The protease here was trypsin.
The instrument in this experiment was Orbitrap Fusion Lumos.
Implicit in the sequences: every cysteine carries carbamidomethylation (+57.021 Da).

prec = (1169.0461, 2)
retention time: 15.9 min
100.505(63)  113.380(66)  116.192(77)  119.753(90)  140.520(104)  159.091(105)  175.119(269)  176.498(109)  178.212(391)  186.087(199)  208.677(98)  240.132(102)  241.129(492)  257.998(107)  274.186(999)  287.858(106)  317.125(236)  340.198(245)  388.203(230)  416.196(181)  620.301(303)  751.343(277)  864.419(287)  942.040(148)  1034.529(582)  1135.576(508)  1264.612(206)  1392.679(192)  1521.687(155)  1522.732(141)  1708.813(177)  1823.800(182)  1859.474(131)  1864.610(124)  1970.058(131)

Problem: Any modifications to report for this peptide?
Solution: No, there is none to report.

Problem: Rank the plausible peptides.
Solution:
  GAGMVVDWEQETGLLMSSGDVR, 99%

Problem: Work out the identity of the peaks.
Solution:
- 159.09: immonium W
- 175.12: y1
- 186.09: b3
- 274.19: y2
- 317.13: b4
- 388.20: a5
- 416.20: b5
- 620.30: y6
- 751.34: y7
- 864.42: y8
- 1034.53: y10
- 1135.58: y11
- 1264.61: y12
- 1392.68: y13

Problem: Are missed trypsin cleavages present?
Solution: It has none.

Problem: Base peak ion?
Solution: That's y2 at m/z 274.186, in other words the last 2 residues (VR), charge 1+.

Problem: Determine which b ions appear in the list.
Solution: b3, b4 and b5.

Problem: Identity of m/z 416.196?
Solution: The signal at m/z 416.196 is annotated b5: the first 5 residues (GAGMV), charge 1+.